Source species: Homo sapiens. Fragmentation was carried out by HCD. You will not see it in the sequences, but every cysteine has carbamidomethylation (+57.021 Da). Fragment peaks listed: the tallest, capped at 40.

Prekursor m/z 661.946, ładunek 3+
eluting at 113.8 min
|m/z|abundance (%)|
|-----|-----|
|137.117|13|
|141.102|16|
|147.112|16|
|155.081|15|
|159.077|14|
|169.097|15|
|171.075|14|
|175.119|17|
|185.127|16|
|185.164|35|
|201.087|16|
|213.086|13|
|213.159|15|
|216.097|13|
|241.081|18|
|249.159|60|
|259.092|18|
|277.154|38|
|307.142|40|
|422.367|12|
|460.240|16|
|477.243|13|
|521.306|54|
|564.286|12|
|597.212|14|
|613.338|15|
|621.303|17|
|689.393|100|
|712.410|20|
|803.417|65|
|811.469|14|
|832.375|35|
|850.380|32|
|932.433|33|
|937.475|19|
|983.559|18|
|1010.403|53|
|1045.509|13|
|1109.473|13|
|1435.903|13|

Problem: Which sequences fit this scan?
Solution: {"EEEDSTALVCDNGSGLCK": "very high, 99%"}

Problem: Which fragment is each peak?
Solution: 1010.40 -> y9 | 307.14 -> y2 | 832.38 -> y8-H2O | 850.38 -> y8 | 241.08 -> b2-H2O | 259.09 -> b2 | 621.30 -> y6 | 147.11 -> y1 | 1109.47 -> y10 | 477.24 -> y4 | 564.29 -> y5

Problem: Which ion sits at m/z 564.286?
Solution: The ion observed at m/z 564.286 is y5. It represents the last 5 residues (SGLCK), charge 1+.

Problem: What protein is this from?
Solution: Actin, aortic smooth muscle (ACTA2, P62736), residues 3 to 20.